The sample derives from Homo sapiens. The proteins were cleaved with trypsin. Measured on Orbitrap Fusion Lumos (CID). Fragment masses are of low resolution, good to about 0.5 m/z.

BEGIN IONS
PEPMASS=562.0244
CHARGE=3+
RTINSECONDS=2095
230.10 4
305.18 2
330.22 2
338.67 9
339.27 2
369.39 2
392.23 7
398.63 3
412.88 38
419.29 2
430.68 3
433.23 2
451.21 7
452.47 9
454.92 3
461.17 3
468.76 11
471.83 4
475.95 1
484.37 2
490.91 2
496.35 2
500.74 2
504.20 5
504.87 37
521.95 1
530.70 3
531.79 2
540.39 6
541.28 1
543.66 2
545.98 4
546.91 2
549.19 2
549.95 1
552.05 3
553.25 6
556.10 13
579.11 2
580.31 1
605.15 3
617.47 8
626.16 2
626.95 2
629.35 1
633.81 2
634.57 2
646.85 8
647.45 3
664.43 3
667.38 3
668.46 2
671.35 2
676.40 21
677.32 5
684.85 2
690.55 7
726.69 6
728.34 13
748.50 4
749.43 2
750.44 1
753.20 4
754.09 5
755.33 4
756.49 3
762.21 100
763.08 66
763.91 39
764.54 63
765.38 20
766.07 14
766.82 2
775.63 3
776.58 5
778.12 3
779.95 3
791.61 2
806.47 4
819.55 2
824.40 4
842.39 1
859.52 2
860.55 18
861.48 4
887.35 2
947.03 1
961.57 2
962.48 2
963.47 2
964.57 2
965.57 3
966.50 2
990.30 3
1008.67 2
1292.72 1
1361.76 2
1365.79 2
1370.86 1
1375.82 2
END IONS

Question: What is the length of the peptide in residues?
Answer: 7 residues long.

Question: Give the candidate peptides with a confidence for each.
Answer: (+304.21)-SK(+304.21)PSPQK(+304.21)
Confidence in the match: secure

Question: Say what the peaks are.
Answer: 338.67 (y3++); 392.23 (b1+); 412.88 (b2++); 430.68 (y5++); 451.21 (y1+); 452.47 (b3-H2O++); 504.87 (b4++); 553.25 (b5++); 556.10 (precursor-H2O+++); 617.47 (b6++); 646.85 (y6++); 676.40 (y3+); 677.32 (y3+ 13C); 806.47 (b2-H2O+); 824.40 (b2+); 860.55 (y5+); 861.48 (y5+ 13C)

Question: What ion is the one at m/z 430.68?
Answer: Ion y5++ is the peak at m/z 430.68: the last 5 residues (PSPQK), charge 2+.

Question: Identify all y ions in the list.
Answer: y1, y3, y5 and y6.

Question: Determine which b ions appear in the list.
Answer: b1, b2, b4, b5 and b6.